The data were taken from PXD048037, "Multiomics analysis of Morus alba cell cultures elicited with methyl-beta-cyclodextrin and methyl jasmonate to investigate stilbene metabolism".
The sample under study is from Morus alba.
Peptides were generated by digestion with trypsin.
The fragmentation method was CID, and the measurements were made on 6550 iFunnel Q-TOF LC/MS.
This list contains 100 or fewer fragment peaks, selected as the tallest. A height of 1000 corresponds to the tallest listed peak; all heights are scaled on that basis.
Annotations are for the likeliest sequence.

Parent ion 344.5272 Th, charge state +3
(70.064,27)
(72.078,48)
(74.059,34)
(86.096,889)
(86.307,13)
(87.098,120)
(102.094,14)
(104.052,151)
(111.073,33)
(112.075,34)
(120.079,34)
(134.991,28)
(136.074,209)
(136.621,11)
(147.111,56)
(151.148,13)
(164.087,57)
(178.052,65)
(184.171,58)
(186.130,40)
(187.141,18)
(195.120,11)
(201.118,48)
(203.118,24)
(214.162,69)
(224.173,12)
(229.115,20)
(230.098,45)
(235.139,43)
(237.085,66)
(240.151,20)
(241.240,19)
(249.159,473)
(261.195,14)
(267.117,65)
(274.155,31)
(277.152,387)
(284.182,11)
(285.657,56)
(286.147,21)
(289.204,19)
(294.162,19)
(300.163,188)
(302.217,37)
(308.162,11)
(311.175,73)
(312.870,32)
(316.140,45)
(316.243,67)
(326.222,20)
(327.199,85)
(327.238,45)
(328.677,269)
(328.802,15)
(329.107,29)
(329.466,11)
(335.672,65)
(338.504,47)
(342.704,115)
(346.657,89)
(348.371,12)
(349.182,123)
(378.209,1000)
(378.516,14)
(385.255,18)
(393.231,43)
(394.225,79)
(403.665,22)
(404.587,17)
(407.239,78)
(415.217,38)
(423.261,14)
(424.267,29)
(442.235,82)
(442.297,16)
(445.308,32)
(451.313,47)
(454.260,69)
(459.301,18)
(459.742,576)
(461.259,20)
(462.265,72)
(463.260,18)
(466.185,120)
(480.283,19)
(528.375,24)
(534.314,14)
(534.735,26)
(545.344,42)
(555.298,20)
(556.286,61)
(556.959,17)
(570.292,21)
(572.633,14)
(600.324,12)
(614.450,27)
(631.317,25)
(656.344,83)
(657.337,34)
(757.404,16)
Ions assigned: y3+ +SSR (349.18), y4+ +L (462.27), y5++ +H (300.16), y6+ +G (656.34), y6++ (328.68), y7++ +V (378.21), y8++ +Y (459.74), b2+ +LY (277.15), b5+ +VGH (570.29), b5++ (285.66), a2+ (249.16), int. VGHL (407.24), immonium L/I (86.10), immonium Y (136.07)
Leading candidate: LYVGHLSSR
Confidence in the match: very high, 99%
Precursor error: +3.7 ppm; Share of listed intensity explained: 58%; Bonds covered: 6 of 8; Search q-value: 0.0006; Measured neutral mass: 1030.560 Da; Order taken from the database: S7-R9